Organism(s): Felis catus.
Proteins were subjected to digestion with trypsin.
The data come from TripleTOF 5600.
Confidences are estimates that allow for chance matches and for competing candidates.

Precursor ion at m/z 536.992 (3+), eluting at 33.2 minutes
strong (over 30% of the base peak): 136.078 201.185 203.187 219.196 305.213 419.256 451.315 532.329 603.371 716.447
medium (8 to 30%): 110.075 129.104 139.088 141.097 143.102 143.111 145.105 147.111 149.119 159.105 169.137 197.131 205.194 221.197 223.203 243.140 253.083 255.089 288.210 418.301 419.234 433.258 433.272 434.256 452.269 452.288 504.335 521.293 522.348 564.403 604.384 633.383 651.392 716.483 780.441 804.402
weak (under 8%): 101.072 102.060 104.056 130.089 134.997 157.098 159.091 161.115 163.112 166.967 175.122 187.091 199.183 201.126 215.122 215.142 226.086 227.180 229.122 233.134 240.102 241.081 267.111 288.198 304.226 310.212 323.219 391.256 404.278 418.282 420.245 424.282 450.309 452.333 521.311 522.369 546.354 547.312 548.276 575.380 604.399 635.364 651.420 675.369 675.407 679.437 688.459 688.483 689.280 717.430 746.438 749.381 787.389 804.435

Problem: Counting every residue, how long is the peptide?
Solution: Residues: 9.

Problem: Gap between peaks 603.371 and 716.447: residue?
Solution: The step is 113.076; leucine or isoleucine (L/I) has residue mass 113.084 and matches it.

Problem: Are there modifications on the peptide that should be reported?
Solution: Yes. Modification entry: an iTRAQ 8-plex tag on the N-terminus and an iTRAQ 8-plex tag on K9.

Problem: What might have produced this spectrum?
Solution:
* (itraq8)-NLALLEEAK(itraq8)	firm

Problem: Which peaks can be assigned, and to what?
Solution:
  451.315 y1
  603.371 b3
  532.329 b2
  419.256 b1
  716.447 b4
  522.348 y2
  504.335 a2
  651.392 y3
  633.383 y3-H2O
  780.441 y4
  575.380 a3
  688.459 a4
  391.256 a1

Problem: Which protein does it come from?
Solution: Protein MRVI1 (IRAG1, A0ABI7YKE7), residues 159 to 167.

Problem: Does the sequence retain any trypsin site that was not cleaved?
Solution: No site was missed.

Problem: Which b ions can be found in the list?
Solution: b1, b2, b3 and b4.

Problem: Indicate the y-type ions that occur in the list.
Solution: y1, y2, y3 and y4.